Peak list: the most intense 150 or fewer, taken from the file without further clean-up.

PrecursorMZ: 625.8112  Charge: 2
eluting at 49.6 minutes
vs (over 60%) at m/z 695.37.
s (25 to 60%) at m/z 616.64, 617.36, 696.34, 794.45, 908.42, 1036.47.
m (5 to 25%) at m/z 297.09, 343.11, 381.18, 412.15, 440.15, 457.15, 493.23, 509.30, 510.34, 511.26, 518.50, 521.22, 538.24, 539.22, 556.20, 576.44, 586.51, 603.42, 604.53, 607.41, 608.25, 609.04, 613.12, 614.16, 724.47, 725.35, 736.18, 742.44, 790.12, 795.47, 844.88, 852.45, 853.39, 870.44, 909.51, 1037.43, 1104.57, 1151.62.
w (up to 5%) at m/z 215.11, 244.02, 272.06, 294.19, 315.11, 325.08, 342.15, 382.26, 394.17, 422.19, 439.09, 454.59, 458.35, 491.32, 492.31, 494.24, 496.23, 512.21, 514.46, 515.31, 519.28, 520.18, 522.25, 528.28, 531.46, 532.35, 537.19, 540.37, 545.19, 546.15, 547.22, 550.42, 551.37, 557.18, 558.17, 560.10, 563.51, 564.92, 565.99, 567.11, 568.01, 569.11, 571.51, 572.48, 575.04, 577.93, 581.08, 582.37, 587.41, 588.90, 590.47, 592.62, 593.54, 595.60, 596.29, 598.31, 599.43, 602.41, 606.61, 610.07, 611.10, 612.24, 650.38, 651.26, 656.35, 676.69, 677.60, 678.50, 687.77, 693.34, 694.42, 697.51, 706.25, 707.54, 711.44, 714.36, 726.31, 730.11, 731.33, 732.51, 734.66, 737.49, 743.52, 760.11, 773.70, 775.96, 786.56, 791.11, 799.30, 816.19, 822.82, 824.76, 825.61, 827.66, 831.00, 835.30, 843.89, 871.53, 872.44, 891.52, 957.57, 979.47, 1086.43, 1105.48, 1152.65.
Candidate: VDGANVWQSFK
Confidence in the match: 99%
Modifications: none; Chemical formula: C57H83N15O17; Theoretical neutral mass: 1249.6091 Da; Share of listed intensity explained: 52%; Backbone bonds with an ion: 10 of 10; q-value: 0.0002; Measured neutral mass: 1249.608 Da; Order taken from the database: none
Annotated peaks: b(2) at 215.11, b(3) at 272.06, y(2) at 294.19, a(4) at 315.11, b(4)-H2O at 325.08, b(4) at 343.11, y(3) at 381.18, y(3) isotope at 382.26, b(5)-NH3 at 440.15, b(5) at 457.15, b(5) isotope at 458.35, y(4) at 509.30, y(4) isotope at 510.34, b(6)-H2O at 538.24, b(6)-NH3 at 539.22, b(6)-NH3 isotope at 540.37, b(6) at 556.20, b(6) isotope at 557.18, y(10)++ at 576.44, parent-H2O++ at 616.64, y(5) at 695.37, y(5) isotope at 696.34, y(6) at 794.45, y(6) isotope at 795.47, b(8)-NH3 at 853.39, b(8) at 870.44, b(8) isotope at 871.53, y(7) at 908.42, y(7) isotope at 909.51, y(8) at 979.47, y(9) at 1036.47, y(9) isotope at 1037.43, b(10)-H2O at 1086.43, b(10) at 1104.57, b(10) isotope at 1105.48

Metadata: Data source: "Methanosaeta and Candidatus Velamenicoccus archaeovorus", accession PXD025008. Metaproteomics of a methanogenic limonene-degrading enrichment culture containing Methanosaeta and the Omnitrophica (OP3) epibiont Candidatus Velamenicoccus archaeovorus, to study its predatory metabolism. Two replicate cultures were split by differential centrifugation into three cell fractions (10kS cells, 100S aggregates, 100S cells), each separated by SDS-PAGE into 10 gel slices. The protease here was trypsin. MS2 spectra: CID, acquired on LTQ Orbitrap Velos. Low-resolution MS/MS; allow 0.5 m/z on fragment masses.